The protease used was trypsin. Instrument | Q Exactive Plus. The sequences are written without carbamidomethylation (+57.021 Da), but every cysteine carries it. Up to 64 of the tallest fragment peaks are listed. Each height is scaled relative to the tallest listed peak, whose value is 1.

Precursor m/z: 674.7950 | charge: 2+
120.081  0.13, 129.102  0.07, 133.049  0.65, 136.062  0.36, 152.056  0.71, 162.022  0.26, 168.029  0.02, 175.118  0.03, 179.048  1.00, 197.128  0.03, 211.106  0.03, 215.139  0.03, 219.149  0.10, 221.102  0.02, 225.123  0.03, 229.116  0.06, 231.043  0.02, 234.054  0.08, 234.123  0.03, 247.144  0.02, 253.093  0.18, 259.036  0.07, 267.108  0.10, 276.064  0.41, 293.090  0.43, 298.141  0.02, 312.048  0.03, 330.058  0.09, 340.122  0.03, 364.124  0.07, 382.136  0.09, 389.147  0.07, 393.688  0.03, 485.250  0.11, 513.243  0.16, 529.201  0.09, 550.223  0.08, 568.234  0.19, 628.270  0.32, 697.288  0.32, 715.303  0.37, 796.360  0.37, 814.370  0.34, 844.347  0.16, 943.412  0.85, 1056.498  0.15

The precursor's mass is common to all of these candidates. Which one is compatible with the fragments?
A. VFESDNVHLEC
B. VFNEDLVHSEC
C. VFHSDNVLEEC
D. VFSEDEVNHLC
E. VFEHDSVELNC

The answer is E, VFEHDSVELNC.

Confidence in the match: secure
Peaks accounted for:
y1 +C	179.048
y2 +N	293.090
b2 +VF	247.144
b4 +EH	513.243
b5 +D	628.270
b6 +S	715.303
b7 +V	814.370
b8 +E	943.412
b9 +L	1056.498
y2-NH3	276.064
y3-NH3	389.147
b6-H2O	697.288
b7-H2O	796.360
a2	219.149
a4	485.250
VE-H2O internal	211.106
VE internal	229.116
HD internal	253.093
EH internal	267.108
HDS internal	340.122
EHD-H2O internal	364.124
EHD internal	382.136
FEHD internal	529.201
F immonium	120.081